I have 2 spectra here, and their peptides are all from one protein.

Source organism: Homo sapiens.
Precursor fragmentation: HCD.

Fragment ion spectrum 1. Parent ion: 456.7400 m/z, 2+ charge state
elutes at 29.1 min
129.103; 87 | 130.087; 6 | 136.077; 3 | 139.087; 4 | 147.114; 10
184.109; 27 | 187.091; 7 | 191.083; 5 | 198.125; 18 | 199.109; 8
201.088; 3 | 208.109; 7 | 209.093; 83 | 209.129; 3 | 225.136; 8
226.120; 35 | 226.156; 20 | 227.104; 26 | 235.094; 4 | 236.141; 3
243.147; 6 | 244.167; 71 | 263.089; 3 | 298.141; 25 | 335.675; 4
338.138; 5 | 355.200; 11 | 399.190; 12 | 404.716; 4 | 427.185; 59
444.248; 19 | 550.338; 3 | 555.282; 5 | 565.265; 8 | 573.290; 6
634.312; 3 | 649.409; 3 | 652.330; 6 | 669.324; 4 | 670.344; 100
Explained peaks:
147.114,y1 +K
244.167,y2 +P
444.248,y4 +AE
573.290,y5 +E
670.344,y6 +P
335.675,y6(2+)
243.147,b2 +NK
669.324,b6
129.103,y1-H2O
130.087,y1-NH3
226.156,y2-H2O
355.200,y3-H2O
555.282,y5-H2O
652.330,y6-H2O
225.136,b2-H2O
226.120,b2-NH3
199.109,int. PE-CO
201.088,int. EA
209.093,int. PE-H2O
227.104,int. PE
298.141,int. PEA
427.185,int. PEAE
Interpretation: NKPEAEPK - 90%

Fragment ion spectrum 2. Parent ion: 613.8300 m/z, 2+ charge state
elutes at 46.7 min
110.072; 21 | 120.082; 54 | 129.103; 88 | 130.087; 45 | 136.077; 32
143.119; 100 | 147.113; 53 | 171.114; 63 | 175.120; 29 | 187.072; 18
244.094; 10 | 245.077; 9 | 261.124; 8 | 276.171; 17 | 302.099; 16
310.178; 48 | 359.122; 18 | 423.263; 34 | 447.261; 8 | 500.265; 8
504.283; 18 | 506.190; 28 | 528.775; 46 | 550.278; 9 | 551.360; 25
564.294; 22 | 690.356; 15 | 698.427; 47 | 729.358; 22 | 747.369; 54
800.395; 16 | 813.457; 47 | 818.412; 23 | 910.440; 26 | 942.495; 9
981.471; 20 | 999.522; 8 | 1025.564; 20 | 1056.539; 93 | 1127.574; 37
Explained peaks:
147.113,y1 +K
310.178,y2 +Y
423.263,y3 +L
551.360,y4 +K
698.427,y5 +F
813.457,y6 +D
942.495,y7 +E
999.522,y8 +G
500.265,y8(2+)
1056.539,y9 +G
528.775,y9(2+)
1127.574,y10 +A
564.294,y10(2+)
171.114,b2 +VA
129.103,y1-H2O
130.087,y1-NH3
143.119,a2
187.072,int. GE
244.094,int. GGE
245.077,int. ED
276.171,int. FK
302.099,int. GED
359.122,int. GGED
504.283,int. DFKL
120.082,immonium F
136.077,immonium Y
Interpretation: VAGGEDFKLYK - 99%

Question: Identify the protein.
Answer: Serine-threonine kinase receptor-associated protein (STRAP, Q9Y3F4).

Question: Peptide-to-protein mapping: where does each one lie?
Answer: NKPEAEPK (130-137), VAGGEDFKLYK (239-249).

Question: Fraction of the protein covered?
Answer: The coverage comes to 19 of 350 residues, or 5%.